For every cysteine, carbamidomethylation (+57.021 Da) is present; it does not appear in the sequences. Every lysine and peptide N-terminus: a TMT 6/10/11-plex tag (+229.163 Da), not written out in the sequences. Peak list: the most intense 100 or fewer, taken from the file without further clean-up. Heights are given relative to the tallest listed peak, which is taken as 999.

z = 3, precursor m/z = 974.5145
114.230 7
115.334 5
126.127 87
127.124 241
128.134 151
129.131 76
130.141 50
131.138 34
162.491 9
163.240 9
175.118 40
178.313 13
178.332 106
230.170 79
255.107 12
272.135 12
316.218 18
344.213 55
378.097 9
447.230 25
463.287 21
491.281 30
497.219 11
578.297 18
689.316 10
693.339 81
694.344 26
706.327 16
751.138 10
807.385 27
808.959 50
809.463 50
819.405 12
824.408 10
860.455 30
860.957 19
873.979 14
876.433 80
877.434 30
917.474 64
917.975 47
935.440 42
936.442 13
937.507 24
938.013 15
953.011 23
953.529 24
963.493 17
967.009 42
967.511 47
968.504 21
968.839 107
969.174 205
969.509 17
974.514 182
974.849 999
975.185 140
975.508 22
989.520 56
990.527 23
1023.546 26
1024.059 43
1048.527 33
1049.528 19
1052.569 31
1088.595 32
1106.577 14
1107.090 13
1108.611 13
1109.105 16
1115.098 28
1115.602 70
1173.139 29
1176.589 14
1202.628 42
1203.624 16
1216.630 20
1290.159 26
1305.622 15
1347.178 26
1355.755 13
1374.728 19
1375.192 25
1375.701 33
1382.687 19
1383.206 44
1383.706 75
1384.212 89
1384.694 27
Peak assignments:
m/z 126.13: reporter ion
m/z 127.12: reporter ion
m/z 128.13: reporter ion
m/z 129.13: reporter ion
m/z 130.14: reporter ion
m/z 131.14: reporter ion
m/z 175.12: y1
m/z 230.17: intact tag
m/z 272.14: y2-NH3
m/z 316.22: a1
m/z 344.21: b1
m/z 447.23: y4
m/z 463.29: a2
m/z 491.28: b2
m/z 693.34: b4
m/z 694.34: b4 isotope
m/z 706.33: y6
m/z 807.39: b5
m/z 808.96: y13++
m/z 809.46: y13++ isotope
m/z 819.41: y7
m/z 860.46: b11++
m/z 860.96: b11++ isotope
m/z 876.43: y8
m/z 877.43: y8 isotope
m/z 917.47: b12++
m/z 917.98: b12++ isotope
m/z 935.44: b6
m/z 936.44: b6 isotope
m/z 937.51: y15++
m/z 938.01: y15++ isotope
m/z 967.01: b13++
m/z 967.51: b13++ isotope
m/z 968.84: precursor-NH3+++
m/z 969.17: precursor-NH3+++ isotope
m/z 969.51: precursor-NH3+++ 2nd isotope
m/z 974.51: precursor+++
m/z 989.52: y9
m/z 990.53: y9 isotope
m/z 1023.55: b14++
m/z 1048.53: b7
m/z 1049.53: b7 isotope
m/z 1088.60: y10
m/z 1106.58: y18-NH3++
m/z 1108.61: b16++
m/z 1109.11: b16++ isotope
m/z 1115.10: y18++
m/z 1115.60: y18++ isotope
m/z 1176.59: b8
m/z 1202.63: y11
m/z 1203.62: y11 isotope
m/z 1305.62: b9
Candidate: NFSDNQLQEGKNVIGLQMGTNR - near certain
PTMs: only the fixed ones
Chemical formula: C118[13C]8H207N35[15N]2O40S
Calculated mass: 2920.5231 Da
Precursor mass error: -0.5 ppm
Matched intensity: 56%
Source protein: Transgelin-2 (TAGLN2, P37802)
Location: 161-182
Protein's organism: Homo sapiens
Precursor neutral mass: 2920.522 Da
Order taken from the database: S3-D4, G10-K11, Q17-M18, G19-N21

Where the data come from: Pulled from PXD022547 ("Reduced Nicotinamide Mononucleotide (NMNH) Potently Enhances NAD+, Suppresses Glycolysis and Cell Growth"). The sample was obtained from Homo sapiens. Protein cleavage by trypsin. The instrument in this experiment was Orbitrap Fusion Lumos; ions were fragmented by HCD.